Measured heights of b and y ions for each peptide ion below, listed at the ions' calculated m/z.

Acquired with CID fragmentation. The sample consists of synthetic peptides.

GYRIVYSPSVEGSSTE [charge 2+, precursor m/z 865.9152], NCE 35
249.108 1 y2
336.140 3 y3
377.193 8 b3
423.172 1 y4
480.194 7 y5
490.277 8 b4
561.801 7 b10^2
589.346 41 b5
609.236 23 y6
626.322 4 b11^2
654.833 2 b12^2
698.349 4 b13^2
708.305 5 y7
741.865 3 b14^2
752.409 100 b6
755.873 2 y14^2
792.389 19 b15^2
795.337 3 y8
839.441 81 b7
892.389 65 y9
936.494 2 b8
979.421 71 y10
1023.526 7 b9
1122.594 52 b10
1142.485 33 y11
1241.553 6 y12
1251.637 29 b11
1308.658 7 b12
1354.637 4 y13
1395.690 13 b13
1482.722 7 b14

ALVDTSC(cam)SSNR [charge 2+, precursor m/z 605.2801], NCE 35
175.119 1 y1
185.128 11 b2
284.197 20 b3
289.162 11 y2
376.194 12 y3
399.224 16 b4
406.172 3 y7^2
463.226 25 y4
500.271 24 b5
513.219 87 y9^2
569.761 17 y10^2
587.304 74 b6
623.257 32 y5
710.289 46 y6
747.334 12 b7
811.336 42 y7
834.366 8 b8
921.398 10 b9
926.363 100 y8
1025.432 47 y9
1035.441 7 b10

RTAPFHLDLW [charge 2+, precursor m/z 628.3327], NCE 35
205.097 5 y1
318.181 4 y2
329.193 3 b3
342.179 1 y5^2
355.690 11 b6^2
412.232 5 b7^2
469.746 100 b8^2
526.288 64 b9^2
546.292 3 y4
573.314 9 b5
683.351 4 y5
710.373 10 b6
823.457 8 b7
927.472 3 y7
938.484 7 b8
1051.568 4 b9

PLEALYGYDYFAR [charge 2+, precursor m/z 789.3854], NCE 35
340.187 11 b3
393.224 6 y3
411.224 24 b4
524.308 27 b5
556.288 14 y4
671.315 14 y5
684.317 2 y11^2
687.371 40 b6
740.859 2 y12^2
744.393 8 b7
834.378 19 y6
891.400 98 y7
907.456 6 b8
1022.483 8 b9
1054.463 100 y8
1167.547 24 y9
1185.546 3 b10
1238.584 18 y10
1332.615 2 b11
1367.627 17 y11
1403.652 2 b12

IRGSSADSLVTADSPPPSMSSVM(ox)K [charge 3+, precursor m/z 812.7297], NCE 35
270.192 1 b2
294.148 2 y2
387.691 2 b8^2
393.217 2 y3
441.707 3 y8^2
444.233 4 b9^2
480.249 6 y4
490.233 11 y9^2
493.767 3 b10^2
501.278 2 b5
538.759 100 y10^2
544.291 8 b11^2
567.281 14 y5
572.315 7 b6
579.809 8 b12^2
582.275 16 y11^2
637.323 16 b13^2
639.789 6 y12^2
675.307 3 y13^2
680.839 66 b14^2
687.342 6 b7
698.321 8 y6
725.831 16 y14^2
729.365 19 b15^2
774.374 12 b8
775.365 16 y15^2
777.892 15 b16^2
785.353 25 y7
826.418 3 b17^2
831.907 2 y16^2
869.934 2 b18^2
875.424 4 y17^2
882.406 9 y8
887.458 11 b9
932.937 2 y18^2
935.454 13 b19^2
968.456 2 y19^2
978.970 4 b20^2
979.459 40 y9
986.527 21 b10
1011.972 3 y20^2
1022.486 5 b21^2
1055.488 2 y21^2
1072.020 6 b22^2
1076.511 61 y10
1083.998 3 y22^2
1087.574 8 b11
1145.538 7 b23^2
1158.611 5 b12
1162.049 1 y23^2
1163.543 10 y11
1273.638 6 b13
1278.570 13 y12
1349.608 3 y13
1360.670 28 b14
1450.655 1 y14

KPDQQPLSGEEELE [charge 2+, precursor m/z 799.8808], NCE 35
261.145 7 y2
341.182 4 b3
390.187 2 y3
469.241 14 b4
519.230 3 y4
540.770 4 b10^2
597.299 47 b5
605.291 5 b11^2
648.272 4 y5
669.812 42 b12^2
694.352 3 b6
705.294 11 y6
726.354 100 b13^2
792.326 5 y7
807.436 18 b7
894.468 23 b8
905.410 2 y8
951.489 6 b9
1002.463 47 y9
1080.532 18 b10
1130.521 4 y10
1209.575 13 b11
1258.580 3 y11
1338.617 23 b12
1373.607 2 y12
1451.701 2 b13

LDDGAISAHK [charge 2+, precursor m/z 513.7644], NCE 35
147.113 1 y1
229.118 17 b2
284.172 6 y2
313.685 2 y6^2
342.195 10 y7^2
344.145 20 b3
355.209 9 y3
399.709 100 y8^2
401.167 3 b4
442.241 58 y4
457.222 32 y9^2
472.204 18 b5
555.325 48 y5
585.288 11 b6
626.362 12 y6
672.320 2 b7
683.383 39 y7
743.357 2 b8
798.410 56 y8
880.416 19 b9
913.437 15 y9

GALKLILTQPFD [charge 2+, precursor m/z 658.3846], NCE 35
242.150 1 b3
281.113 9 y2
355.252 1 b7^2
370.245 2 b4
378.166 88 y3
469.805 1 b9^2
483.329 6 b5
506.225 53 y4
518.332 5 b10^2
591.866 58 b11^2
594.355 4 y10^2
596.413 54 b6
607.272 60 y5
709.497 79 b7
720.356 46 y6
810.545 71 b8
833.440 8 y7
938.603 100 b9
946.524 6 y8
1074.619 1 y9